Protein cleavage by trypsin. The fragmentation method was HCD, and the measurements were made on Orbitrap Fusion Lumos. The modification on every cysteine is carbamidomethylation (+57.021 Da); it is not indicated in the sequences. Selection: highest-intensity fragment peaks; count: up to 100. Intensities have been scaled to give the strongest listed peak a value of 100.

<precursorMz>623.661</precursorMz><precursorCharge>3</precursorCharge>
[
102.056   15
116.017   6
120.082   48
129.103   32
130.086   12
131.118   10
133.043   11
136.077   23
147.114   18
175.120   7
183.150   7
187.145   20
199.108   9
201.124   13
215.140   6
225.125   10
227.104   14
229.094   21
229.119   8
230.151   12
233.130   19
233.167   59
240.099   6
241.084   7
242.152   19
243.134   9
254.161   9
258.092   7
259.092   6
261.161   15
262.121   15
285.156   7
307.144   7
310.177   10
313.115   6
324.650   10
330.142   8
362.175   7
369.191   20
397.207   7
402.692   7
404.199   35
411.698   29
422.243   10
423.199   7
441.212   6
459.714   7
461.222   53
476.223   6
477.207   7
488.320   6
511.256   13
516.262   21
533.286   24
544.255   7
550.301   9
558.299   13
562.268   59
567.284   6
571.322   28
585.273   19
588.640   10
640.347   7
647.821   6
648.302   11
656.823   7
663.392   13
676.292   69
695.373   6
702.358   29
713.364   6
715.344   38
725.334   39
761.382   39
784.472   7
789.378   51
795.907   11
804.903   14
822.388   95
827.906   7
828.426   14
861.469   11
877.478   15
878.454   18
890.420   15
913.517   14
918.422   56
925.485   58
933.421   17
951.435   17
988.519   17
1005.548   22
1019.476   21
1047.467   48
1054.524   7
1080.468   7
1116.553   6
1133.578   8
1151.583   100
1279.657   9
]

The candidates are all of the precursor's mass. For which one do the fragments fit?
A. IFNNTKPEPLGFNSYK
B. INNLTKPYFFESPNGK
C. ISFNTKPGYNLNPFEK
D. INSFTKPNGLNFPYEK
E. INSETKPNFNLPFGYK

Best fit: A

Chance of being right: 0.99
Ion assignments: 147.114 -> y1+; 310.177 -> y2+; 397.207 -> y3+; 199.108 -> y3++; 511.256 -> y4+; 715.344 -> y6+; 828.426 -> y7+; 925.485 -> y8+; 1054.524 -> y9+; 1151.583 -> y10+; 1279.657 -> y11+; 640.347 -> y11++; 804.903 -> y14++; 878.454 -> y15++; 261.161 -> b2+; 129.103 -> y1-H2O+; 130.086 -> y1-NH3+; 1133.578 -> y10-H2O+; 567.284 -> y10-H2O++; 795.907 -> y14-H2O++; 233.167 -> a2+; 330.142 -> int. NNT; 102.056 -> immonium E; 120.082 -> immonium F; 136.077 -> immonium Y